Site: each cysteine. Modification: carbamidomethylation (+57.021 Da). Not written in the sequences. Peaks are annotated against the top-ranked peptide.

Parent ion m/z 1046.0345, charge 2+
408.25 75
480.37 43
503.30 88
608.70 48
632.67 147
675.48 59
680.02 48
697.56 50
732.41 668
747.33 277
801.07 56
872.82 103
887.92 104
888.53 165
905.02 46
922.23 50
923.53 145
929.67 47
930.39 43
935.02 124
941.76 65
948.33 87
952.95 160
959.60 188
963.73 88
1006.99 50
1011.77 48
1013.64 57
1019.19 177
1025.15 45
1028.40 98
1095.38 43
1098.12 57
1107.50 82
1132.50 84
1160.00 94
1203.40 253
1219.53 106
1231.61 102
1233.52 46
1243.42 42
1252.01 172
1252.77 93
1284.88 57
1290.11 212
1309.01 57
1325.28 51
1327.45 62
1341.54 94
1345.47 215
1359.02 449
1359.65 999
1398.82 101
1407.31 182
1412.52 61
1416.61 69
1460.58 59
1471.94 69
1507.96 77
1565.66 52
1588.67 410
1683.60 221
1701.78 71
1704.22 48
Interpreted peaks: y4 (408.25), y7 (675.48), y8 (732.41), y10 (888.53), y11 (959.60), y13 (1219.53), y16 (1460.58), y18 (1588.67), y19 (1701.78), b11 (1019.19), b12 (1132.50), b13 (1203.40), b15 (1359.65), b16 (1416.61), b19 (1683.60), b15-H2O (1341.54), b16-H2O (1398.82), b5 or y5-H2O (503.30)
Best hit: ACSAIGAGIAM[Oxidation]IAGVGPGIGQGF - 0.90
Theoretical neutral mass: 2090.0289 Da | Mass error: +12.2 ppm | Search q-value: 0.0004 | Measured neutral mass: 2090.054 Da | Order not shown by the fragments: A1-A4, G6-A7, G8-A10, G14-V15, P17-I19, G20-F23

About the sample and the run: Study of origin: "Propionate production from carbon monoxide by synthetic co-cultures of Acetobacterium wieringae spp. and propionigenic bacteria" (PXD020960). Species in the dataset: Acetobacterium wieringae and Anaerotignum neopropionicum DSM 3847. Recorded for this sample: strain: Acetobacterium wieringae strain JM + Anaerotignum neopropionicum DSM 3847; material: cell pellet; treatment: carbon monoxide with 20 mM acetate; medium: basal medium with 1 mM formate, 0.1 g/L yeast extract, 20 mM acetate, CO/N2/CO2 (50:30:20) headspace; time: day 15; extract: SDS lysate, in-gel trypsin digest; fraction: gel slice 2. The digestion used trypsin. Which instrument and fragmentation? LTQ Orbitrap and CID. Expect fragment mass errors of up to 0.5 m/z.